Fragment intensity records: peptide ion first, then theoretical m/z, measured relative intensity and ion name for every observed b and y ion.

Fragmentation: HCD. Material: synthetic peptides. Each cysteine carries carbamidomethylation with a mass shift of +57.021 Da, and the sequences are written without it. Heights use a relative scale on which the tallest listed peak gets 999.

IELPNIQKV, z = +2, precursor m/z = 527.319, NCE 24
243.134;999 b(2)
246.181;100 y(2)
349.713;60 y(6)++
356.218;270 b(3)
374.240;40 y(3)
406.255;260 y(7)++
468.779;20 b(8)++
487.324;20 y(4)
567.314;20 b(5)
601.367;30 y(5)
680.398;50 b(6)
698.420;869 y(6)
808.456;70 b(7)
811.504;599 y(7)
940.546;130 y(8)

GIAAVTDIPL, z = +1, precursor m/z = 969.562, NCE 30
171.113;180 b(2)
229.155;519 y(2)
242.150;639 b(3)
313.187;999 b(4)
412.255;889 b(5)
513.303;280 b(6)
628.330;769 b(7)
741.414;340 b(8)

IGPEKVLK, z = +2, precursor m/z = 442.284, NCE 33
147.113;360 y(1)
171.113;220 b(2)
260.197;120 y(2)
357.231;999 y(6)++
359.265;110 y(3)
385.742;889 y(7)++
397.208;40 b(4)
487.360;220 y(4)
525.303;40 b(5)
616.403;240 y(5)
624.372;370 b(6)
713.456;370 y(6)
737.456;50 b(7)
770.477;959 y(7)

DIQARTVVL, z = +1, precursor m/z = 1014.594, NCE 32
229.118;60 b(2)
231.170;20 y(2)
357.177;220 b(3)
428.214;110 b(4)
584.315;250 b(5)
587.388;50 y(5)
658.425;50 y(6)
685.363;90 b(6)
784.431;90 b(7)
786.483;100 y(7)
883.500;230 b(8)
899.567;999 y(8)